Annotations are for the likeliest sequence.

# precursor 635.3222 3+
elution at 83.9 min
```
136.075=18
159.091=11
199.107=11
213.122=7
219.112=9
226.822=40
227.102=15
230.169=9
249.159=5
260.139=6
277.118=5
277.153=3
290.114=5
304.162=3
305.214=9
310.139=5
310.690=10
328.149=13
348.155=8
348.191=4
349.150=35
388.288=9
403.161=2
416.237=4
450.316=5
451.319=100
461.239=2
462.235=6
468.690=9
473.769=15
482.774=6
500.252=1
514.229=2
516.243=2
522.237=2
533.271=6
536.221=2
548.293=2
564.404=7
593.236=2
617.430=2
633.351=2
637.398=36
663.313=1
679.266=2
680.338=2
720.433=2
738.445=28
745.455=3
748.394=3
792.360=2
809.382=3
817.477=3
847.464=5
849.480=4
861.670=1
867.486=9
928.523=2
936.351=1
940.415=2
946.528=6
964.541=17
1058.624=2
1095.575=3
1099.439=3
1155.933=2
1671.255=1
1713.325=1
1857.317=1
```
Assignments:
451.319: y(1)
637.398: y(2)
738.445: y(3)
867.486: y(4)
964.541: y(5)
482.774: y(5) 2+
1095.575: y(6)
548.293: y(6) 2+
349.150: b(3)
462.235: b(4)
533.271: b(5)
680.338: b(6)
809.382: b(7)
940.415: b(8)
310.690: y(2)-NH3 2+
720.433: y(3)-H2O
849.480: y(4)-H2O
946.528: y(5)-H2O
473.769: y(5)-H2O 2+
516.243: b(5)-NH3
663.313: b(6)-NH3
792.360: b(7)-NH3
199.107: internal PE-CO
219.112: internal AF
227.102: internal PE
249.159: internal YI-CO
277.118: internal FE
277.153: internal YI
310.139: internal PET-H2O
328.149: internal PET
348.155: internal AFE
348.191: internal AYI
461.239: internal IAFE
514.229: internal PETW
136.075: immonium Y
159.091: immonium W
305.214: whole tag
Proposed peptide: NAYIAFEMPETWK(tmtpro) (confidence 0.99)
Elemental formula: C83[13C]7H131N17[15N]2O24S; Calculated mass: 1902.9511 Da; Precursor mass error: -3.3 ppm; Share of listed intensity explained: 74%; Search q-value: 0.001; From protein: Uncharacterized protein (Bd1079, Q6MNZ3); Position in protein: 25-37

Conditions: Digestion of the proteins employed trypsin. Instrument for these spectra: Orbitrap Fusion Lumos.